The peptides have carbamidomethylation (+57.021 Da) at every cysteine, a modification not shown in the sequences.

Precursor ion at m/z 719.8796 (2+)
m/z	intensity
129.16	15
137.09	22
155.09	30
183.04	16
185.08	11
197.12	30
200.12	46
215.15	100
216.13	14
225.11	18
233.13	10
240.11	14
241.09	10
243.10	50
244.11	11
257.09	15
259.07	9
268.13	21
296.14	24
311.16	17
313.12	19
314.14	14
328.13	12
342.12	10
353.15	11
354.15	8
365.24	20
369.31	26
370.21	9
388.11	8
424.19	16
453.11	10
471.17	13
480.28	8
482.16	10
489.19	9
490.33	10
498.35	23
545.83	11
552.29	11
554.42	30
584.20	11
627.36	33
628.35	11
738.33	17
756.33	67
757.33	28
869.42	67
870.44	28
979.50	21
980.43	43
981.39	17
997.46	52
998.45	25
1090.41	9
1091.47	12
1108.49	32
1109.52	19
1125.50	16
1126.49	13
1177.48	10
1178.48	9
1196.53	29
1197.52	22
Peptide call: ELAQQIEEETIK[+8.0142], 0.99
Modifications: a heavy SILAC label on K12
Monoisotopic mass: 1437.7442 Da
Protein match: Probable ATP-dependent RNA helicase DDX23 (DDX23, Q9BUQ8)
Peak identities:
- a2+, 215.15
- y6+, 756.33
- y7+, 869.42
- y8+, 997.46
- b2+, 243.10
- y8-NH3+, 980.43
- y5+, 627.36
- y9-NH3+, 1108.49
- y1+, 155.09
- y10+, 1196.53
- y7+ M+1, 870.44
- y6+ M+1, 757.33
- y3+, 369.31
- y8+ M+1, 998.45
- b3-H2O+, 296.14
- y4+, 498.35
- y1-H2O+, 137.09
- y10+ M+1, 1197.52
- y8-H2O+, 979.50
- y2+, 268.13
- y9-NH3+ M+1, 1109.52
- b2-H2O+, 225.11
- y6-H2O+, 738.33
- y8-NH3+ M+1, 981.39
- y9+, 1125.50
- b4-H2O+, 424.19
- b3+, 314.14
- y9+ M+1, 1126.49
- b5-H2O+, 552.29
- y5+ M+1, 628.35
- y3+ M+1, 370.21
- y4-H2O+, 480.28

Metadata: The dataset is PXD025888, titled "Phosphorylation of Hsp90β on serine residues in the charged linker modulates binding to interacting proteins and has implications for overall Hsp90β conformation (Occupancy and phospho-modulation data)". The sample is from Homo sapiens. Measured on Orbitrap Fusion. Low-resolution MS/MS; allow 0.5 m/z on fragment masses.